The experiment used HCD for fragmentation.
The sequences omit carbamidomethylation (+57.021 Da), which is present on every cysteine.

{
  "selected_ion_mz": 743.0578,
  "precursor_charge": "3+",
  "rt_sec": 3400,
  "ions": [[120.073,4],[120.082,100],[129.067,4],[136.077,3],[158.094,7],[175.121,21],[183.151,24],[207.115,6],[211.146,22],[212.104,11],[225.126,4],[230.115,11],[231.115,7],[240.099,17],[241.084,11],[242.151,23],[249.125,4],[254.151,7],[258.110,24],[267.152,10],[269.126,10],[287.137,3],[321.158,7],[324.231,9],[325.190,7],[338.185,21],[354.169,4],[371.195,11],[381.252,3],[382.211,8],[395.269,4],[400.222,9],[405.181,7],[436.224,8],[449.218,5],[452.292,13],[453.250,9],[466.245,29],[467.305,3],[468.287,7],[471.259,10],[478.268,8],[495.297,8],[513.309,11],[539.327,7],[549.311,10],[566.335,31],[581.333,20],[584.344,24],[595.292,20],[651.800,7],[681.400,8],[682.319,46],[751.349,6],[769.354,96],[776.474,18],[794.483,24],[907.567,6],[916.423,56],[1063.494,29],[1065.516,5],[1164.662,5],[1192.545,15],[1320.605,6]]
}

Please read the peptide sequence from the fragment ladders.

Precursor (3+) at m/z 743.0578: neutral mass 2226.152 Da.

y ions, from the C-terminus, starting at water plus a proton (19.018):
y1 175.121: +156.103 = R
y2 338.185: +163.064 = Y
y3 466.245: +128.060 = Q
y4 595.292: +129.047 = E
y5 682.319: +87.027 = S
y6 769.354: +87.035 = S
y7 916.423: +147.069 = F
y8 1063.494: +147.071 = F
y9 1192.545: +129.051 = E
y10 1320.605: +128.060 = Q
The gap from the last y ion to the whole peptide (MH+) is 906.55, which corresponds to a gap, left open

b ions in order from the N-terminus, measured from a proton (1.007):
b 400.222: +399.215 = a gap, left open
b 513.309: +113.087 = L/I
b 584.344: +71.035 = A
b 681.400: +97.056 = P
b 794.483: +113.083 = L/I
b 907.567: +113.084 = L/I
b 1164.662: +257.095 = a gap, perhaps C(+57.02) + P, or E + Q

These singly charged ions give only part of the sequence: [399.215 Da]LAPLLQEFFSSEQYR. Read L as L or I.

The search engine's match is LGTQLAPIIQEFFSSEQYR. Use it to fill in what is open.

- LGTQ: calculated 399.212, observed 399.215
The whole peptide comes to 2226.132 Da, against 2226.152 measured.

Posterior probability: 0.99
Ions assigned: 175.121 is y1; 338.185 is y2; 466.245 is y3; 595.292 is y4; 682.319 is y5; 769.354 is y6; 916.423 is y7; 1063.494 is y8; 1192.545 is y9; 1320.605 is y10; 400.222 is b4; 513.309 is b5; 584.344 is b6; 681.400 is b7; 794.483 is b8; 907.567 is b9; 1164.662 is b11; 158.094 is y1-17; 321.158 is y2-17; 449.218 is y3-17; 751.349 is y6-18; 651.800 is y10-18^2; 254.151 is b3-18; 382.211 is b4-18; 495.297 is b5-18; 566.335 is b6-18; 776.474 is b8-18; 183.151 is int(PI-28); 211.146 is int(PI); 212.104 is int(TQ-18); 230.115 is int(TQ); 240.099 is int(QE-18); 242.151 is int(QL); 258.110 is int(QE); 269.126 is int(GTQ-18); 287.137 is int(GTQ); 324.231 is int(PII); 371.195 is int(IQE); 395.269 is int(LAPI); 405.181 is int(QEF); 452.292 is int(PIIQ); 581.333 is int(PIIQE); 120.082 is Imm-F; 136.077 is Imm-Y